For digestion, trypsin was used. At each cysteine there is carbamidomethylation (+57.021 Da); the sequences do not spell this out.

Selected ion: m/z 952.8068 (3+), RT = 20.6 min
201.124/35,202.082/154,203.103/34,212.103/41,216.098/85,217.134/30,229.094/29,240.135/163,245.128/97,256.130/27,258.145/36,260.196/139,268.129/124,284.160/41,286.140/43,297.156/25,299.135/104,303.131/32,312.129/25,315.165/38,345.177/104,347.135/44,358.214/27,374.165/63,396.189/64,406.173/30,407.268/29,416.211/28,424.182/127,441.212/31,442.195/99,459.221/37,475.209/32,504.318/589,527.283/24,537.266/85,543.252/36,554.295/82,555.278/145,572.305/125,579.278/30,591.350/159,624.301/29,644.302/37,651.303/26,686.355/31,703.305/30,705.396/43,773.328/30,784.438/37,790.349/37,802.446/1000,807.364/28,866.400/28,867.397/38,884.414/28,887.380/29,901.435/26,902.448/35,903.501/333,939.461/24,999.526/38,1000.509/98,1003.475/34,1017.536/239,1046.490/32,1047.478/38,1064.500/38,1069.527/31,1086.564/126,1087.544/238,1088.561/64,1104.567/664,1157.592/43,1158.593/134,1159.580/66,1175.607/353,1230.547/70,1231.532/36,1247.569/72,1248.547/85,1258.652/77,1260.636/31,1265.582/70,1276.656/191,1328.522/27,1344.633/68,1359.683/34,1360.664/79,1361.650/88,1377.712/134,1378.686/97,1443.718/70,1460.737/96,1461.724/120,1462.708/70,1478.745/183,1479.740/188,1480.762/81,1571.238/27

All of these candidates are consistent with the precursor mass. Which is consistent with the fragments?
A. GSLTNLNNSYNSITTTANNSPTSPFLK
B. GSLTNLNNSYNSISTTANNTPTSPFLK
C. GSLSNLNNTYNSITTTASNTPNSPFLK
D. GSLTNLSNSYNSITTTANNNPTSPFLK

Selected: C, GSLSNLNNTYNSITTTASNTPNSPFLK. The counts of b and y ions that match are 15 for A, 10 for B, 21 for C and 7 for D.

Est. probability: 0.99
Fragment annotation:
- y7, 802.45
- y10, 1104.57
- y4, 504.32
- y11, 1175.61
- y8, 903.50
- y9, 1017.54
- y10-NH3, 1087.54
- y12, 1276.66
- y14 isotope, 1479.74
- y14, 1478.75
- b3-H2O, 240.14
- y5, 591.35
- internal-SN, 202.08
- b6-NH3, 555.28
- y2, 260.20
- y11-NH3, 1158.59
- y13, 1377.71
- y10-H2O, 1086.56
- b6, 572.31
- b14-H2O, 1461.72
- b4, 345.18
- internal-PNS, 299.14
- b5-NH3, 442.20
- y9-NH3, 1000.51
- internal-PF, 245.13
- y14-H2O, 1460.74
- b13-NH3, 1361.65
- b12-NH3, 1248.55
- internal-NT, 216.10
- b6-H2O, 554.30
- y14 2nd isotope, 1480.76
- b13-H2O, 1360.66
- y12-H2O, 1258.65
- b12-H2O, 1247.57
- b12, 1265.58
- b14-H2O isotope, 1462.71
- y11-NH3 isotope, 1159.58
- y10-NH3 isotope, 1088.56
- internal-PNSP, 396.19
- internal-TASN, 374.17
- y11-H2O, 1157.59
- y6, 705.40
- internal-PN, 212.10
- y9-H2O, 999.53
- b10-NH3, 1047.48
- b10, 1064.50
- internal-LSN, 315.17
- b5, 459.22
- y7-H2O, 784.44
- b3, 258.15
- internal-PNSPF, 543.25
- internal-SL, 201.12
- internal-TT, 203.10
- y13-H2O, 1359.68
- internal-SNT, 303.13
- b10-H2O, 1046.49
- b5-H2O, 441.21
- b7, 686.36
- internal-PF-CO, 217.13
- internal-NN, 229.09
- y3, 407.27
- internal-NSIT, 416.21
- b9-NH3, 884.41
- internal-PFL, 358.21
- b9, 901.44
- internal-LSN-H2O, 297.16